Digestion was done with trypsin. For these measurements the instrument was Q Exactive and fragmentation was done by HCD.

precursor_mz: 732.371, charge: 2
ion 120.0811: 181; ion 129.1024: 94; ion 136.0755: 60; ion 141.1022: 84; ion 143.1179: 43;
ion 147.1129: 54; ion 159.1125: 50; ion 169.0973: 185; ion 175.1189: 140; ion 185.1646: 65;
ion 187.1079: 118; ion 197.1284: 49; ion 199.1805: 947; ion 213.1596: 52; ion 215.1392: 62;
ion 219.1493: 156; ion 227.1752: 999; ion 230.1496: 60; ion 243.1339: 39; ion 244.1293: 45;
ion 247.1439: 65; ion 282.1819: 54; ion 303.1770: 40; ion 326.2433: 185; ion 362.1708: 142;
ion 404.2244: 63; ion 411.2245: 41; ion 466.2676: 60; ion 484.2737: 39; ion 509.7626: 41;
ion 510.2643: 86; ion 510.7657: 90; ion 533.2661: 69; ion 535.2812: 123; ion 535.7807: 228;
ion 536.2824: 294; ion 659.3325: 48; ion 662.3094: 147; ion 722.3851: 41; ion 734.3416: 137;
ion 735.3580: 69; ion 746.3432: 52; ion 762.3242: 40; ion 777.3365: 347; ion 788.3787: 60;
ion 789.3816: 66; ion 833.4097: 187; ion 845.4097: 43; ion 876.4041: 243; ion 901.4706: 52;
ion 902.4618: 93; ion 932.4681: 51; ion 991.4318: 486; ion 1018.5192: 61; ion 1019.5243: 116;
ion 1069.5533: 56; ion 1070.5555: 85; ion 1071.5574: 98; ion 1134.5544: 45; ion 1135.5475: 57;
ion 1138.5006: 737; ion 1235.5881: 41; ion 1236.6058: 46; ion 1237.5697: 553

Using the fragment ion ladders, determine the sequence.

At charge 2+, a precursor m/z of 732.371 gives a neutral mass of 1462.727 Da.

Start at 19.018 (water plus a proton) and follow the y series from the C-terminus:
y1 175.1189: +156.1011 = R
y 303.1770: +128.0581 = tentatively Q, or A + G, order unknown
y 404.2244: +101.0474 = T
y 533.2661: +129.0417 = E
y 662.3094: +129.0433 = E
y 777.3365: +115.0271 = D
y 876.4041: +99.0676 = V
y 991.4318: +115.0277 = D
y 1138.5006: +147.0688 = F
y 1237.5697: +99.0691 = V
Last y -> MH+ (whole peptide): 226.17 = a gap consistent with L/I + L/I

Starting from a proton (1.007), the b series reads from the N-terminus:
b2 227.1752: +226.1679 = a gap consistent with L/I + L/I
b3 326.2433: +99.0681 = V

Partial sequence: <gap 226.1679>VFDVDEET<gap 128.0581>R.

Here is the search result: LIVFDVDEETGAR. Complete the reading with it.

226.1679 Da is LI, whose residues add up to 226.168.
128.0581 Da is GA, whose residues add up to 128.059.
Total: 1462.730 Da calculated, 1462.727 Da from the precursor.

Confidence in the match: 0.99
Matched peaks:
ion	m/z
Imm-F	120.0811
y1+	175.1189
internal IV-CO	185.1646
a2+	199.1805
internal IV	213.1596
internal VF-CO	219.1493
b2+	227.1752
internal VF	247.1439
y3+	303.1770
b3+	326.2433
internal VFD	362.1708
y4+	404.2244
y5+	533.2661
y6+	662.3094
y7+	777.3365
y8+	876.4041
y9+	991.4318
y10+	1138.5006
y11+	1237.5697